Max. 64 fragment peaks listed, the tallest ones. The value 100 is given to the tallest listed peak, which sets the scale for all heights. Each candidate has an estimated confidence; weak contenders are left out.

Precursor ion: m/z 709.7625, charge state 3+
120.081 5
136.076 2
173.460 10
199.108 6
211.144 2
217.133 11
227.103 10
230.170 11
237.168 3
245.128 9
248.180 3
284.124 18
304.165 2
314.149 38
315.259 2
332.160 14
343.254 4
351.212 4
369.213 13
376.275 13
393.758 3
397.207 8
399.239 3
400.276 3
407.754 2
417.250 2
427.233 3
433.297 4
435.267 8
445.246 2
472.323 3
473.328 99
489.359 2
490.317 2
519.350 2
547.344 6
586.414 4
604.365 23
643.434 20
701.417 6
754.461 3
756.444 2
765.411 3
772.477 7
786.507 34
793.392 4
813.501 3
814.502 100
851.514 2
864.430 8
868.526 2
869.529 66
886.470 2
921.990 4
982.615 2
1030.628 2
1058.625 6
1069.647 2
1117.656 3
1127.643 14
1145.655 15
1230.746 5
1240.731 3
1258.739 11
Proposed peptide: [TMT6plex]-IGFGPIPFSLPEGLPK[TMT6plex]
Conf.: 99%
Modified residues: a TMT 6/10/11-plex tag on the N-terminus and a TMT 6/10/11-plex tag on K16
Share of listed intensity explained: 88%
Bonds covered: 14 of 15
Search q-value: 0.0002
Protein match: Neurofilament heavy polypeptide (NEFH, P12036)
Taxon: Homo sapiens
Ions assigned: [(120.081, "F immonium"), (199.108, "int. PE-CO"), (211.144, "int. PI"), (217.133, "int. PF-CO"), (227.103, "int. PE"), (230.170, "intact tag"), (237.168, "y2^2"), (245.128, "int. PF"), (284.124, "int. PEG"), (314.149, "int. PFS-H2O"), (315.259, "a1"), (332.160, "int. PFS"), (343.254, "b1"), (376.275, "y1"), (397.207, "int. LPEG"), (400.276, "b2"), (435.267, "y6^2"), (445.246, "int. IPFS"), (473.328, "y2"), (519.350, "a3"), (547.344, "b3"), (586.414, "y3"), (604.365, "b4"), (643.434, "y4"), (701.417, "b5"), (754.461, "y5-H2O"), (772.477, "y5"), (786.507, "a6"), (814.502, "b6"), (851.514, "y6-H2O"), (869.529, "y6"), (982.615, "y7"), (1030.628, "a8"), (1058.625, "b8"), (1069.647, "y8"), (1117.656, "a9"), (1127.643, "b9-H2O"), (1145.655, "b9"), (1230.746, "a10"), (1240.731, "b10-H2O"), (1258.739, "b10")]

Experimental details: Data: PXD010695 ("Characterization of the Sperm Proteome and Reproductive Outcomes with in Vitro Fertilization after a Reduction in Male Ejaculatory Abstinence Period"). Material from Homo sapiens was analysed. Sample details: material: sperm from semen; clinical group: normal. Peptides were produced with trypsin as the protease. MS2 spectra: HCD, acquired on Orbitrap Fusion.